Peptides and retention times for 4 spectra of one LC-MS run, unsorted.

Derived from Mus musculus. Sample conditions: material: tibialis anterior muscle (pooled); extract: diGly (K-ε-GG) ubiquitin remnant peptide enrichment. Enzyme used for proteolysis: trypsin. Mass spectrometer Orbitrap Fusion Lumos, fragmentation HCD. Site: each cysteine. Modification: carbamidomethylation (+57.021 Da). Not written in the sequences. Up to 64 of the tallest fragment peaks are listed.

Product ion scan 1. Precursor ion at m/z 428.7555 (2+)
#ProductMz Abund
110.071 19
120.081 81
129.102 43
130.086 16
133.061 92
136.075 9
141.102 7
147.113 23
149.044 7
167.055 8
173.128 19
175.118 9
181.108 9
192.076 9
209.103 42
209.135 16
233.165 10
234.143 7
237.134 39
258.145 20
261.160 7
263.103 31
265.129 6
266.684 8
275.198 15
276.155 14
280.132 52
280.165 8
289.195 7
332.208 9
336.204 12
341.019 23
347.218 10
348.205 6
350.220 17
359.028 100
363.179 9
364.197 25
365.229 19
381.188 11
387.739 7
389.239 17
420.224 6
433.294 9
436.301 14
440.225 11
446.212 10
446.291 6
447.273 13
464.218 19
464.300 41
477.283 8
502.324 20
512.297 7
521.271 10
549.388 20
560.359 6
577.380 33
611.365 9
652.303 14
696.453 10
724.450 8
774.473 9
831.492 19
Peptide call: KVHVIFN
Assignment confidence: 85%
Runners-up: nothing close
Peak annotations: y1 = 133.061 | y2 = 280.132 | b3 = 365.229 | b4 = 464.300 | b5 = 577.380 | b5^2+ = 289.195 | b6 = 724.450 | y2-NH3 = 263.103 | b3-H2O = 347.218 | b3-NH3 = 348.205 | b4-H2O = 446.291 | b4-NH3 = 447.273 | b5-NH3 = 560.359 | a4 = 436.301 | a5 = 549.388 | a6 = 696.453 | int(VHV) = 336.204 | int(HVI) = 350.220 | immonium H = 110.071 | immonium F = 120.081
RT: 41.0 min

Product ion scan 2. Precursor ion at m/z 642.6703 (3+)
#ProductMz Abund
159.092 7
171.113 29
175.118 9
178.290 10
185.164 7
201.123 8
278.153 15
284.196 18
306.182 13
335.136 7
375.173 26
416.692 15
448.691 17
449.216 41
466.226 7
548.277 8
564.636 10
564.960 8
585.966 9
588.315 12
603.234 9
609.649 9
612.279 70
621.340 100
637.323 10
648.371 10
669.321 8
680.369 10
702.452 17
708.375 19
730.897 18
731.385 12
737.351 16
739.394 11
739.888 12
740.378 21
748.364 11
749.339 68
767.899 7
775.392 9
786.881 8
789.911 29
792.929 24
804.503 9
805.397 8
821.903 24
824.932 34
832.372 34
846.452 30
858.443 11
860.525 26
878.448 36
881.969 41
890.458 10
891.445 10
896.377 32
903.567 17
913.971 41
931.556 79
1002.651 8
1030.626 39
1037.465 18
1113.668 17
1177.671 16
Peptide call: VAIYK[+14.0157]LTGAVM[+15.9949]HYGNMK
Assignment confidence: 90%
Runners-up: nothing close
Peak annotations: y2 = 278.153 | y4 = 449.216 | y5 = 612.279 | y6 = 749.339 | y6^2+ = 375.173 | y7 = 896.377 | y7^2+ = 448.691 | y12^2+ = 669.321 | y13^2+ = 740.378 | y14^2+ = 821.903 | y14^3+ = 548.277 | y15^2+ = 878.448 | y15^3+ = 585.966 | y16^2+ = 913.971 | y16^3+ = 609.649 | b2 = 171.113 | b3 = 284.196 | b6 = 702.452 | b8 = 860.525 | b9 = 931.556 | b10 = 1030.626 | b11 = 1177.671 | b13^2+ = 739.394 | b14^2+ = 767.899 | b15^2+ = 824.932 | b16^2+ = 890.458 | y7-CH4SO = 832.372 | y7-CH4SO^2+ = 416.692 | y12-CH4SO^2+ = 637.323 | y13-CH4SO^2+ = 708.375 | y14-CH4SO^2+ = 789.911 | y15-CH4SO^2+ = 846.452 | y16-CH4SO^2+ = 881.969 | b11-CH4SO = 1113.668 | a9 = 903.567 | precursor-CH4SO^3+ = 621.340 | int(YK[+14.0157]) = 306.182 | int(YGN) = 335.136
RT: 51.0 min

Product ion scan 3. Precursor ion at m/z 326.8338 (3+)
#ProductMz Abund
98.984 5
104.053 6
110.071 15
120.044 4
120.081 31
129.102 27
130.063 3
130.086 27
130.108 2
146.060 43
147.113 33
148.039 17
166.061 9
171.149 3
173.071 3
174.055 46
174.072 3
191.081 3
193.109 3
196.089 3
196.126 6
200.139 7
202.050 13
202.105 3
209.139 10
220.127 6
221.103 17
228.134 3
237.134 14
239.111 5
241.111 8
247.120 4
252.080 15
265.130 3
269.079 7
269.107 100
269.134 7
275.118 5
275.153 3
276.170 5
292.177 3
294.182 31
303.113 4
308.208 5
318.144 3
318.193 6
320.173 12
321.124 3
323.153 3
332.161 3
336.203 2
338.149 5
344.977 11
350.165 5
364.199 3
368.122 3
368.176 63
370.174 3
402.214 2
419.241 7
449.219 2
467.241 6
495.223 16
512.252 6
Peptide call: MHVVW[+31.9898]FK
Assignment confidence: 90%
Runners-up: nothing close
Peak annotations: y1 = 147.113 | y2 = 294.182 | y3 = 512.252 | b2 = 269.107 | b3 = 368.176 | b4 = 467.241 | y1-H2O = 129.102 | y1-NH3 = 130.086 | y2-H2O = 276.170 | y3-NH3 = 495.223 | b3-H2O = 350.165 | a2 = 241.111 | int(HV-CO) = 209.139 | int(HV) = 237.134 | int(VW[+31.9898]) = 318.144 | int(HVV) = 336.203 | immonium M = 104.053 | immonium H = 110.071 | immonium F = 120.081
RT: 48.9 min

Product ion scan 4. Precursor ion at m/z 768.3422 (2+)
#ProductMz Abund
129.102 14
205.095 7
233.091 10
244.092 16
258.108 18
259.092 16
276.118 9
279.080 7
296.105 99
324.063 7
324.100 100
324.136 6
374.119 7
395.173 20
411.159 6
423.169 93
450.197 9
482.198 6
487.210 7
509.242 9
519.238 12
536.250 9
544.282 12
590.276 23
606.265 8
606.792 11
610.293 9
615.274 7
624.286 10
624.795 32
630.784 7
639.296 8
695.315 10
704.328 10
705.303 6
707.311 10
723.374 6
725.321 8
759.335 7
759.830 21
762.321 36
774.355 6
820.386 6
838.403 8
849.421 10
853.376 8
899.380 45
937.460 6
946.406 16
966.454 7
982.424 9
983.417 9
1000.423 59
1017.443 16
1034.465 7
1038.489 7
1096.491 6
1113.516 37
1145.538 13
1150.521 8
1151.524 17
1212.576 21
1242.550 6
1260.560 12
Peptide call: CYVITHGDAKDQE
Assignment confidence: 99%
Runners-up: nothing close
Peak annotations: y2 = 276.118 | y4 = 519.238 | y5 = 590.276 | y6 = 705.303 | y7 = 762.321 | y8 = 899.380 | y8^2+ = 450.197 | y9 = 1000.423 | y10 = 1113.516 | y11 = 1212.576 | y11^2+ = 606.792 | b2 = 324.100 | b3 = 423.169 | b4 = 536.250 | b6 = 774.355 | b8 = 946.406 | b9 = 1017.443 | b10 = 1145.538 | b11 = 1260.560 | b11^2+ = 630.784 | y2-H2O = 258.108 | y2-NH3 = 259.092 | y3-NH3 = 374.119 | y9-H2O = 982.424 | y9-NH3 = 983.417 | y10-NH3 = 1096.491 | b11-H2O = 1242.550 | a2 = 296.105 | a3 = 395.173 | precursor-H2O^2+ = 759.335 | precursor-NH3^2+ = 759.830 | int(DQ) = 244.092 | int(THGD) = 411.159
RT: 41.9 min